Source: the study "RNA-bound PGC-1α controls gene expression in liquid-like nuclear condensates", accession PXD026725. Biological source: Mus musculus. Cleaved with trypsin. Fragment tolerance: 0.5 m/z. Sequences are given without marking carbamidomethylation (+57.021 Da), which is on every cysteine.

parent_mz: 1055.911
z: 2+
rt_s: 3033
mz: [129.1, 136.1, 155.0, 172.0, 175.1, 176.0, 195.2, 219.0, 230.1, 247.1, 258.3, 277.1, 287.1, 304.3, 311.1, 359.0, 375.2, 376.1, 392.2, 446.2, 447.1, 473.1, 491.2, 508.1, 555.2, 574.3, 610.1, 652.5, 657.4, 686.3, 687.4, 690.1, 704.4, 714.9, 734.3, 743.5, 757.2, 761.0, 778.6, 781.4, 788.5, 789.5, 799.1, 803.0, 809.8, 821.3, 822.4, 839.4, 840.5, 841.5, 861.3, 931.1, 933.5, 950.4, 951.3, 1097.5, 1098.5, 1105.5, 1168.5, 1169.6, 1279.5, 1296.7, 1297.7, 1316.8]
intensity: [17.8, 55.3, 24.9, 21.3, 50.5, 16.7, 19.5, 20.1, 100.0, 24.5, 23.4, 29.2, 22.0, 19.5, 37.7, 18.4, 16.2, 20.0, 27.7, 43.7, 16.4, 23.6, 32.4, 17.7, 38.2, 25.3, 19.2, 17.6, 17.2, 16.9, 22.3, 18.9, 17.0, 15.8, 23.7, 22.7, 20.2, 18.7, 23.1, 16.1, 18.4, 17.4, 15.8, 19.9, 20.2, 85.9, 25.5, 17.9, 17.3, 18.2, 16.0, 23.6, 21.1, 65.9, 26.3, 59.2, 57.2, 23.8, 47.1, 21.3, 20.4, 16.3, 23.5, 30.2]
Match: YM(+15.99)EDMEQAFESCQAAER [0.99]
PTMs: oxidation on M2
Elemental formula: C85H127N23O34S3
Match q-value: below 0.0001
Order taken from the database: Y1-M2, E3-D4, E6-Q7
Annotation:
- y1, 175.1
- y2-NH3, 287.1
- y2, 304.3
- b2, 311.1
- y3, 375.2
- y4, 446.2
- y4 isotope, 447.1
- b4, 555.2
- y5, 574.3
- b5, 686.3
- y6, 734.3
- y7, 821.3
- y7 isotope, 822.4
- y8, 950.4
- y8 isotope, 951.3
- y9, 1097.5
- y10, 1168.5
- y10 isotope, 1169.6
- y11-NH3, 1279.5